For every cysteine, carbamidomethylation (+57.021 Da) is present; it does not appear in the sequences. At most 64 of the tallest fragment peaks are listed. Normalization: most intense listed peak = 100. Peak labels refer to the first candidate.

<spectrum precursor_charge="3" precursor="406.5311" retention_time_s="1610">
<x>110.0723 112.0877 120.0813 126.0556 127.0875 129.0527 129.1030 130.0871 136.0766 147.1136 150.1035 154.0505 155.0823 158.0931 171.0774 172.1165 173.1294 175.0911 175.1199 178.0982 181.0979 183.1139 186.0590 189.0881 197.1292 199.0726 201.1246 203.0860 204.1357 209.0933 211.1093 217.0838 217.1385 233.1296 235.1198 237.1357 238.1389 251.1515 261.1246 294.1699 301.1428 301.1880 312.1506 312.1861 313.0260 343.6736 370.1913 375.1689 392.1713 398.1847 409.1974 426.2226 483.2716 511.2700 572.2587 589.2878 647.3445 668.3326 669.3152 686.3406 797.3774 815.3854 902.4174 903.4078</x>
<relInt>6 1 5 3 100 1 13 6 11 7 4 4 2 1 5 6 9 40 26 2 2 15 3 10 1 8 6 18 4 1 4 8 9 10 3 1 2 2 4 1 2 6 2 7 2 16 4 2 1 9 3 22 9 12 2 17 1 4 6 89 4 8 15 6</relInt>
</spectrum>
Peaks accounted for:
| m/z | ion |
|---|---|
| 175.1199 | y1 +R |
| 426.2226 | y3 +NH |
| 589.2878 | y4 +Y |
| 686.3406 | y5 +P |
| 343.6736 | y5(2+) |
| 815.3854 | y6 +E |
| 902.4174 | y7 +S |
| 203.0860 | b2 +AM |
| 158.0931 | y1-NH3 |
| 294.1699 | y2-H2O |
| 409.1974 | y3-NH3 |
| 572.2587 | y4-NH3 |
| 669.3152 | y5-NH3 |
| 797.3774 | y6-H2O |
| 175.0911 | a2 |
| 173.1294 | int. IS-CO |
| 183.1139 | int. IS-H2O |
| 189.0881 | int. SE-CO |
| 199.0726 | int. SE-H2O |
| 201.1246 | int. IS |
| 217.0838 | int. SE |
| 233.1296 | int. PY-CO |
| 261.1246 | int. PY |
| 375.1689 | int. PYN |
| 110.0723 | imm. H |
| 112.0877 | imm. R-NH3 |
| 136.0766 | imm. Y |
Peptide matches:
* AMISEPYNHR, probability 99%
Share of listed intensity explained: 59%
Cleavages seen: 7 of 9
Organism: Homo sapiens
Measured neutral mass: 1216.571 Da

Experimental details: Taxon: Homo sapiens. Ion dissociation was performed by HCD.